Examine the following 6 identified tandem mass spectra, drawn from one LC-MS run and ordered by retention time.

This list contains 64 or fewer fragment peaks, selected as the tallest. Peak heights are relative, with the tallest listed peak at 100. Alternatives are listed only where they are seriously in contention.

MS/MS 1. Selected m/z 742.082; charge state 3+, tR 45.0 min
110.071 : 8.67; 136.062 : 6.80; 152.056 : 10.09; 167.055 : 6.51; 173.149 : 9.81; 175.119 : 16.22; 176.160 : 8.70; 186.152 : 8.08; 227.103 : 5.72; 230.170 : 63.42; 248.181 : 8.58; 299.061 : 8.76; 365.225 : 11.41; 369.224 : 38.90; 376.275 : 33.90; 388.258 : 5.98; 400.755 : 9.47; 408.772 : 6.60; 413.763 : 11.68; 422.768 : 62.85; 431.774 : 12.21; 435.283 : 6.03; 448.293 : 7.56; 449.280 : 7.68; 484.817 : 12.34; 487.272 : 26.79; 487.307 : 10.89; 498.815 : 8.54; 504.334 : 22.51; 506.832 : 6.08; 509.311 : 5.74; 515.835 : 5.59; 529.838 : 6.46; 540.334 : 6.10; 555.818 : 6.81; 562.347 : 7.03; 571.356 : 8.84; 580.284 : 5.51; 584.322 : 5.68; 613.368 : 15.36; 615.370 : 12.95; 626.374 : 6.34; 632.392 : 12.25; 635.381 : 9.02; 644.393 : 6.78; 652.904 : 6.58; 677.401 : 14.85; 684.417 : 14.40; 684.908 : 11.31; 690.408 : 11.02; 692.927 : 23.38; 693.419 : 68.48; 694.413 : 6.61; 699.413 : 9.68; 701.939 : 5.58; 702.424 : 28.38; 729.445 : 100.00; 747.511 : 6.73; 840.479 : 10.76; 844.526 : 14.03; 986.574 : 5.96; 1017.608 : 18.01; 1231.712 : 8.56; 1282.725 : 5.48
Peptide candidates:
1. [TMT6plex]-SK[TMT6plex]TS[Phospho]PVTQQPQQK[TMT6plex] | 0.85
2. [TMT6plex]-SK[TMT6plex]TSPVT[Phospho]QQPQQK[TMT6plex] | 0.10
Peaks accounted for, assuming the first:
- 376.275: y1
- 504.334: y2
- 632.392: y3
- 729.445: y4
- 365.225: y4++
- 1282.725: y9
- 388.258: b3++
- 487.307: y2-NH3
- 615.370: y3-NH3
- 840.479: y5-NH3
- 844.526: b4-H3PO4
- 422.768: b4-H3PO4++
- 571.356: b7-H3PO4++
- 635.381: b8-H3PO4++
- 699.413: b9-H3PO4++
- 747.511: a3
- 230.170: cleaved tag

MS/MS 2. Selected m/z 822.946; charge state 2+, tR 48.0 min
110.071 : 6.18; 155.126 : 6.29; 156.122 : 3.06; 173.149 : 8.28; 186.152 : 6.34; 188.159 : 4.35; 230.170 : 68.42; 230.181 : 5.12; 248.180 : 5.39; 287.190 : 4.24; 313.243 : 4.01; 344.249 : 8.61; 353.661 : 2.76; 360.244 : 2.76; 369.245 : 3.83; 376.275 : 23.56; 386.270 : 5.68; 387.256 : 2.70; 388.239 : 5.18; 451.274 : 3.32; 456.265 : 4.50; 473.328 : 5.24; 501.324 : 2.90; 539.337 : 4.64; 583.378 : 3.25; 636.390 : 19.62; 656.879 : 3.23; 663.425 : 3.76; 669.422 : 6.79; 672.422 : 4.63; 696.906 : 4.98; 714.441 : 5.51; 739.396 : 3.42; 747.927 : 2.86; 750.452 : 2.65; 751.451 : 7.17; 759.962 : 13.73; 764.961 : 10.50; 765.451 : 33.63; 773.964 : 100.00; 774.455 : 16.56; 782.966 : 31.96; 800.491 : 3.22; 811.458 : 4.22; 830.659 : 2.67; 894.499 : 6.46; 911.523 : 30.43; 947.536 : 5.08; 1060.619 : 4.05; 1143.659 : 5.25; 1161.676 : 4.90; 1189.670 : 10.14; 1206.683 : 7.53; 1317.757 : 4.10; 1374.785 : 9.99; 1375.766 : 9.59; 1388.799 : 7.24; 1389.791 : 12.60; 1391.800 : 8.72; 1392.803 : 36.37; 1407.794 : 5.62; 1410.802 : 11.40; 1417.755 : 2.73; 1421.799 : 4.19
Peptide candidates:
1. [TMT6plex]-GTLGRNT[Phospho]PYK[TMT6plex] | 0.99
Peaks accounted for:
- 376.275: y1
- 539.337: y2
- 636.390: y3
- 287.190: b1
- 388.239: b2
- 501.324: b3
- 714.441: b5
- 811.458: b6-NH3
- 911.523: b7-H3PO4
- 456.265: b7-H3PO4++
- 360.244: a2
- 473.328: a3
- 230.170: cleaved tag

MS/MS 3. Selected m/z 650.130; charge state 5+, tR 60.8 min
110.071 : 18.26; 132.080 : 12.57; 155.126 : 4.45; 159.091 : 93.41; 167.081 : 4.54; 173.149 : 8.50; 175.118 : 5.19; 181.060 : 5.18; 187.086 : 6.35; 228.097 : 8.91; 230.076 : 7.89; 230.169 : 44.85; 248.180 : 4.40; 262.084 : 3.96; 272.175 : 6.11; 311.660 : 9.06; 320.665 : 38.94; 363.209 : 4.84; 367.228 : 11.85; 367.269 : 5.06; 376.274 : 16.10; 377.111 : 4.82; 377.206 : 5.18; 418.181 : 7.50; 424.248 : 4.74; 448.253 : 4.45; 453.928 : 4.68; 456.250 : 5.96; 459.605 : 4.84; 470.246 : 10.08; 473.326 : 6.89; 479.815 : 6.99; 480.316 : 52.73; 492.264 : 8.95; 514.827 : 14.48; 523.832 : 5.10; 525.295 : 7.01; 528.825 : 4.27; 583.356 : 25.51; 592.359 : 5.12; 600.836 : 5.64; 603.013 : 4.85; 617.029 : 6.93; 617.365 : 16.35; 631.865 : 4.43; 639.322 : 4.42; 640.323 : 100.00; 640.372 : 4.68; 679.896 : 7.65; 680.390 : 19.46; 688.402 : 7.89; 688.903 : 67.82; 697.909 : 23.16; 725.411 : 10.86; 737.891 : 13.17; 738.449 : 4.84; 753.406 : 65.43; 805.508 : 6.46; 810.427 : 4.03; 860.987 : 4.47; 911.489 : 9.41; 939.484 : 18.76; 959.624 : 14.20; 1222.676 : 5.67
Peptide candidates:
1. [TMT6plex]-HGTDLWIDNM[Oxidation]SSAVPNHS[Phospho]PEK[TMT6plex]K[TMT6plex] | 0.99
Peaks accounted for:
- 376.274: y1
- 367.269: y2++
- 959.624: y4
- 480.316: y4++
- 737.891: y8++
- 492.264: y8+++
- 367.228: b1
- 424.248: b2
- 525.295: b3
- 640.323: b4
- 320.665: b4++
- 753.406: b5
- 377.206: b5++
- 939.484: b6
- 470.246: b6++
- 514.827: y5-H3PO4++
- 583.356: y6-H3PO4++
- 640.372: y7-H3PO4++
- 688.903: y8-H3PO4++
- 860.987: y12-H3PO4++
- 311.660: b4-H2O++
- 725.411: a5
- 911.489: a6
- 230.076: int DN
- 262.084: int NM[Oxidation]
- 377.111: int DNM[Oxidation]
- 110.071: Imm-H
- 159.091: Imm-W
- 230.169: cleaved tag

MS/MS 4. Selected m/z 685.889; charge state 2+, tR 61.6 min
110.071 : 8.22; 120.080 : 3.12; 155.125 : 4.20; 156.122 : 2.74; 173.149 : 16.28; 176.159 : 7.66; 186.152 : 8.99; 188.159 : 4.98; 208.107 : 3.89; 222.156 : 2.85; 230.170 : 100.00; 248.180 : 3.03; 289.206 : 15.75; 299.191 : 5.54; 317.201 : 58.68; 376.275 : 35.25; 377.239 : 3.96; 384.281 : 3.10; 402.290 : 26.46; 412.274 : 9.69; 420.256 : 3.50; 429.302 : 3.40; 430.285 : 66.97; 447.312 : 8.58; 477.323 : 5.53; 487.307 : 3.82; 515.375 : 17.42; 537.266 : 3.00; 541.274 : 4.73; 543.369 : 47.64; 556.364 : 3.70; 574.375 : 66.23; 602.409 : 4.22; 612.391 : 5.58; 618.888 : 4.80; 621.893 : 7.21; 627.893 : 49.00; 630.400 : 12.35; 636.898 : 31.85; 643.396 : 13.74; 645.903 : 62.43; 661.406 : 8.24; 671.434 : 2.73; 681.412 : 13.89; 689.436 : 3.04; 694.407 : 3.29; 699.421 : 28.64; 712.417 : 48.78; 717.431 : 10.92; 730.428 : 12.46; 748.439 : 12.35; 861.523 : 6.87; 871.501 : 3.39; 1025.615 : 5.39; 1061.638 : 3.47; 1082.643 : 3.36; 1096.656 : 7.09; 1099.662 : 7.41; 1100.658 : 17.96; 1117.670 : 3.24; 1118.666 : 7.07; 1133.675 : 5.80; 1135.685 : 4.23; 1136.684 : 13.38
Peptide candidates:
1. [TMT6plex]-SLLSS[Phospho]PTK[TMT6plex] | 0.95
Peaks accounted for:
- 376.275: y1
- 477.323: y2
- 574.375: y3
- 317.201: b1
- 430.285: b2
- 543.369: b3
- 630.400: b4
- 556.364: y3-H2O
- 643.396: y4-H3PO4
- 730.428: y5-H3PO4
- 412.274: b2-H2O
- 612.391: b4-H2O
- 699.421: b5-H3PO4
- 289.206: a1
- 402.290: a2
- 515.375: a3
- 602.409: a4
- 636.898: precursor-H3PO4++
- 230.170: cleaved tag

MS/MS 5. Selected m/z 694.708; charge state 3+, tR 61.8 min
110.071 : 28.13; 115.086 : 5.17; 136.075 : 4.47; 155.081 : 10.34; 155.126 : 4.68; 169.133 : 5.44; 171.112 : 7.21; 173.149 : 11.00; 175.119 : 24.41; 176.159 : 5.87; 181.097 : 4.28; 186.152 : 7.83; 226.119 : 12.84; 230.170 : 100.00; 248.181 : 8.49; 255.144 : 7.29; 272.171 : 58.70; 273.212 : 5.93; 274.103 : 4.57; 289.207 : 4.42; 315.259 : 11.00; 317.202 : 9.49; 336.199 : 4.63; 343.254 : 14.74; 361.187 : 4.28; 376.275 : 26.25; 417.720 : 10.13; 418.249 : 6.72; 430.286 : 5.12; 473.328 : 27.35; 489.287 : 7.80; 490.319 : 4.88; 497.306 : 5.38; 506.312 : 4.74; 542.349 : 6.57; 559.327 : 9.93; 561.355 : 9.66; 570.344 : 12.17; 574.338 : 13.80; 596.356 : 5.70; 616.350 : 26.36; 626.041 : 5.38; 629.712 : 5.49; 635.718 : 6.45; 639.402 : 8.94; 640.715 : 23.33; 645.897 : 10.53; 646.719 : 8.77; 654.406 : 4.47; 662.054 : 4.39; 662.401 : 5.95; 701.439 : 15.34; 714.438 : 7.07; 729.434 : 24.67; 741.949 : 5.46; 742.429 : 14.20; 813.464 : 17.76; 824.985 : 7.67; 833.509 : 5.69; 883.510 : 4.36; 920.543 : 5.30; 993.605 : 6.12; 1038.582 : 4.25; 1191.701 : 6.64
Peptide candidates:
1. [TMT6plex]-ISEGLPTPTK[TMT6plex]M[Oxidation]T[Phospho]PR | 0.90
2. [TMT6plex]-ISEGLPT[Phospho]PTK[TMT6plex]M[Oxidation]TPR | 0.05
Peaks accounted for, assuming the first:
- 175.119: y1
- 272.171: y2
- 343.254: b1
- 430.286: b2
- 559.327: b3
- 616.350: b4
- 729.434: b5
- 741.949: b10++
- 255.144: y2-NH3
- 315.259: a1
- 701.439: a5
- 662.054: precursor-H3PO4+++
- 274.103: int SEG
- 230.170: cleaved tag

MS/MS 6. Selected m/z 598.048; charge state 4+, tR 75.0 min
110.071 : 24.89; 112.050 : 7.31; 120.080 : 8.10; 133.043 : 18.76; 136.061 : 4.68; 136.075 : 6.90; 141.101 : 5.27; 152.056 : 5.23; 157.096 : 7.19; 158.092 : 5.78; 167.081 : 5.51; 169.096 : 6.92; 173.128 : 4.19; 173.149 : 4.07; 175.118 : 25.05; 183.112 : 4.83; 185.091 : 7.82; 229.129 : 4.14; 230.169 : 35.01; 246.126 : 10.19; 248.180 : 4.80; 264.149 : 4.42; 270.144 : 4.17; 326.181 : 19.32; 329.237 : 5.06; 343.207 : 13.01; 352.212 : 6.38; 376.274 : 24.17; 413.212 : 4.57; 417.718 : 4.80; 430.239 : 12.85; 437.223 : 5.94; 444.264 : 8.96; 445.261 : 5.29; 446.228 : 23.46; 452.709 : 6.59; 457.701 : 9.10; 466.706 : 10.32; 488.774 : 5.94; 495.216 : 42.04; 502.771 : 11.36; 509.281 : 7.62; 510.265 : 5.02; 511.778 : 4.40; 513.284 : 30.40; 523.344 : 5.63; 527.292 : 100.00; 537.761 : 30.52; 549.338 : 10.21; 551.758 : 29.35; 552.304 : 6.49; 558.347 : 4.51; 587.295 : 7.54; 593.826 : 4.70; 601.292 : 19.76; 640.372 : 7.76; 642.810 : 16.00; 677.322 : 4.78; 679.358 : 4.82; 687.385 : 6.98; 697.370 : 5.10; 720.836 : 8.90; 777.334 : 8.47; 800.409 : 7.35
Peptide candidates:
1. [TMT6plex]-VDS[Phospho]PSHGLVTSSLC[Carbamidomethyl]IPSPAR | 0.98
Peaks accounted for:
- 175.118: y1
- 343.207: y3
- 430.239: y4
- 527.292: y5
- 264.149: y5++
- 640.372: y6
- 800.409: y7
- 329.237: b1
- 444.264: b2
- 466.706: b6++
- 495.216: b7++
- 551.758: b8++
- 601.292: b9++
- 158.092: y1-NH3
- 229.129: y2-NH3
- 326.181: y3-NH3
- 413.212: y4-NH3
- 509.281: y5-H2O
- 510.265: y5-NH3
- 513.284: b3-H3PO4
- 697.370: b5-H3PO4
- 777.334: b5-H2O
- 417.718: b6-H3PO4++
- 457.701: b6-H2O++
- 446.228: b7-H3PO4++
- 502.771: b8-H3PO4++
- 552.304: b9-H3PO4++
- 642.810: b10-H2O++
- 141.101: int PA-CO
- 157.096: int PS-CO
- 167.081: int PS-H2O
- 169.096: int PA
- 185.091: int PS
- 110.071: Imm-H
- 133.043: Imm-C(cam)
- 230.169: cleaved tag

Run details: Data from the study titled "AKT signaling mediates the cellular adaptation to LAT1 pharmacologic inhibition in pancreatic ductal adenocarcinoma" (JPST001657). Sampled organism(s): Homo sapiens. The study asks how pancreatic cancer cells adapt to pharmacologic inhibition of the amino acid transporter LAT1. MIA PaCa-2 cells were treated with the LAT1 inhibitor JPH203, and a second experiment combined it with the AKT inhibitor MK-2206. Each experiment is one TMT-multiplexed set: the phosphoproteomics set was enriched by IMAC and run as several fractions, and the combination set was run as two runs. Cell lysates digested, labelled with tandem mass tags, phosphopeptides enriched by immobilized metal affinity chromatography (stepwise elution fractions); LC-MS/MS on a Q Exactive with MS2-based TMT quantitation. Proteins were cut into peptides with trypsin. The data come from Q Exactive.